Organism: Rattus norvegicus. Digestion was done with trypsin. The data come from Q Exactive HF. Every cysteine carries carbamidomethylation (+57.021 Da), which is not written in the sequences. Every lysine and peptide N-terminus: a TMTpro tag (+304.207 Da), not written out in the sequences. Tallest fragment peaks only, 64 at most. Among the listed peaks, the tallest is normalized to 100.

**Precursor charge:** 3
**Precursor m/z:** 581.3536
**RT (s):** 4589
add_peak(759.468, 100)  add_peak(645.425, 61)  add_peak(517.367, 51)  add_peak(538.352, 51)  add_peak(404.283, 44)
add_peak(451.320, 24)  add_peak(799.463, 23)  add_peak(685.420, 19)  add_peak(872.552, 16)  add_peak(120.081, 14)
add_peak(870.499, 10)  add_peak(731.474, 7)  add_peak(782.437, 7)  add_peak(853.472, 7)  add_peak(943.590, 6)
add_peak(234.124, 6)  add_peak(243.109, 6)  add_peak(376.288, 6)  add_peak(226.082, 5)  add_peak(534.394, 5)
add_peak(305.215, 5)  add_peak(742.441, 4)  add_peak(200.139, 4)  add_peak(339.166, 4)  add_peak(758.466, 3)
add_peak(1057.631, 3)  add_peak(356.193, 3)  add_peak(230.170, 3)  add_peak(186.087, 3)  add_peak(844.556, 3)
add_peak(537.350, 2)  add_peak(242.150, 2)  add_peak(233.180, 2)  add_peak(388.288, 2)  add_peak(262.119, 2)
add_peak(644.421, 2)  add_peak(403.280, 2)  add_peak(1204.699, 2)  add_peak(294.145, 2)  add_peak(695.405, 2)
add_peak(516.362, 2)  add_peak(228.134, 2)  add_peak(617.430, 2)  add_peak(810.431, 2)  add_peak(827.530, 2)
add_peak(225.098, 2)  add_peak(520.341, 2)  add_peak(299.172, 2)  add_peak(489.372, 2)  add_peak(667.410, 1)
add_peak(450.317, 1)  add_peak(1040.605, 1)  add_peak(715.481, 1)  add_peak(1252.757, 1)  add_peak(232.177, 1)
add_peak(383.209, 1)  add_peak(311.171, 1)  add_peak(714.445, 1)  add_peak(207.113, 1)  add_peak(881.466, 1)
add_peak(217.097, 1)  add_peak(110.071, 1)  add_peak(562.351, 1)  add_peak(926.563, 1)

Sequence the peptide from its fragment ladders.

The precursor has m/z 581.3536 and charge 3+, which gives a neutral mass of 1741.039 Da.

y series, C-terminal end first, starting from the mass of water plus a proton (19.018):
y1 451.320: +432.302 = K(+304.21)
y2 538.352: +87.032 = S
y3 685.420: +147.068 = F
y4 799.463: +114.043 = N
y5 870.499: +71.036 = A
Remaining mass between the last y ion and MH+: 871.55 = a stretch that the mass alone does not identify

b ions, from the N-terminus, starting at a proton (1.007):
b1 404.283: +403.276 = V with the terminal +304.21
b2 517.367: +113.084 = L/I
b3 645.425: +128.058 = Q
b4 759.468: +114.043 = N
b5 872.552: +113.084 = L/I
b6 943.590: +71.038 = A
b7 1057.631: +114.041 = N
b8 1204.699: +147.068 = F
From the final b ion to the full peptide (MH+, water subtracted): 519.34 = perhaps K(+304.21) + S (order unknown)

For the matched peptide, VIQNLANFSK, the calculated mass is 1741.038 Da. The masses do not tell L from I, so that choice is not read from the ladders.

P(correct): 99%
Fragment matches: y1 451.32; y2 538.35; y3 685.42; y4 799.46; y5 870.50; b1 404.28; b2 517.37; b3 645.43; b4 759.47; b5 872.55; b6 943.59; b7 1057.63; b8 1204.70; y2-H2O 520.34; y3-H2O 667.41; y4-NH3 782.44; y5-NH3 853.47; b4-NH3 742.44; b6-NH3 926.56; b7-NH3 1040.61; a1 376.29; a2 489.37; a3 617.43; a4 731.47; a5 844.56; internal AN 186.09; internal NL-CO 200.14; internal NL 228.13; internal NF-CO 234.12; internal IQ 242.15; internal QN 243.11; internal NF 262.12; internal NLA 299.17; internal IQN 356.19; imm(F) 120.08; cleaved tag 305.22